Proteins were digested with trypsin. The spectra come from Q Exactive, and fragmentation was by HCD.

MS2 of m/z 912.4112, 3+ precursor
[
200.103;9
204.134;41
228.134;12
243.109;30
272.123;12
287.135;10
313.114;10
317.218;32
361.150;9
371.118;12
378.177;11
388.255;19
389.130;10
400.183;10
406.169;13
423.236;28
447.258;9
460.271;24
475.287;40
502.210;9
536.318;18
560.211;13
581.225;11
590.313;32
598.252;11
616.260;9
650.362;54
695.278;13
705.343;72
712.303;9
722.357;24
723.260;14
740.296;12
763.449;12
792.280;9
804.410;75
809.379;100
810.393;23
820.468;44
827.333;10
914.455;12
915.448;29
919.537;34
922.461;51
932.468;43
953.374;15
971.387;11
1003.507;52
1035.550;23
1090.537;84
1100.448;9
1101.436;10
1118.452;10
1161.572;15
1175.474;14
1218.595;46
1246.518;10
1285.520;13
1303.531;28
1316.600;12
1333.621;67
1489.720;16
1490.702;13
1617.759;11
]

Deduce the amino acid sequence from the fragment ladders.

The precursor at m/z 912.4112, charge 3+, has a neutral mass of 2734.212 Da.

y series, read from the C-terminus, beginning at water plus a proton (19.018):
y2 204.134: +185.116 = a gap (could be G + K, in either order)
y3 317.218: +113.084 = L/I
y4 388.255: +71.037 = A
y5 475.287: +87.032 = S
y6 590.313: +115.026 = D
y7 705.343: +115.030 = D
y8 804.410: +99.067 = V
y9 932.468: +128.058 = Q
y10 1003.507: +71.039 = A
y11 1090.537: +87.030 = S
y12 1161.572: +71.035 = A
y13 1218.595: +57.023 = G
y14 1333.621: +115.026 = D
y ion 1489.720: +156.099 = a gap (could be R, or G + V, in either order)
What remains between the final y ion and the whole peptide (MH+)? 1245.50 = a gap, left open

b ladder (N-terminus first), start = proton (1.007):
b ion 243.109: +242.102 = a gap (could be N + Q, in either order)
b ion 406.169: +163.060 = Y
b ion 740.296: +334.127 = a gap, left open
b ion 827.333: +87.037 = S
b ion 971.387: +144.054 = a gap (could be G + S, in either order)
b ion 1118.452: +147.065 = F
b ion 1175.474: +57.022 = G
b ion 1246.518: +71.044 = A
b ion 1303.531: +57.013 = G

b 1303.531 plus y 1333.621 differs from the neutral mass plus two protons by 99.07 = V

That gives [242.102 Da]Y[334.127 Da]S[144.054 Da]FGAGVDGASAQVDDSAL[185.116 Da]; these steps do not settle the rest. L stands for leucine or isoleucine, which have the same mass.

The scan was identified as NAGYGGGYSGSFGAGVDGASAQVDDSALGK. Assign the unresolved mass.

- NAG: calculated 242.102, observed 242.102
- GGGY: calculated 334.128, observed 334.127
- GS: calculated 144.053, observed 144.054
- GK: calculated 185.116, observed 185.116
The peptide's calculated mass is 2734.211 Da.

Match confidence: near certain, 99%
Annotation: y2 at 204.13, y3 at 317.22, y4 at 388.26, y5 at 475.29, y6 at 590.31, y7 at 705.34, y8 at 804.41, y9 at 932.47, y10 at 1003.51, y11 at 1090.54, y12 at 1161.57, y13 at 1218.60, y14 at 1333.62, y16 at 1489.72, y18 at 1617.76, b3 at 243.11, b4 at 406.17, b8 at 740.30, b9 at 827.33, b11 at 971.39, b12 at 1118.45, b13 at 1175.47, b14 at 1246.52, b15 at 1303.53, y9-H2O at 914.46, y9-NH3 at 915.45, y14-NH3 at 1316.60, b7-NH3 at 560.21, b11-H2O at 953.37, b12-H2O at 1100.45, b12-NH3 at 1101.44, b15-H2O at 1285.52, a4 at 378.18, a8 at 712.30, internal-AQ at 200.10, internal-QV at 228.13, internal-GVD at 272.12, internal-SAQ at 287.14, internal-DDSA at 389.13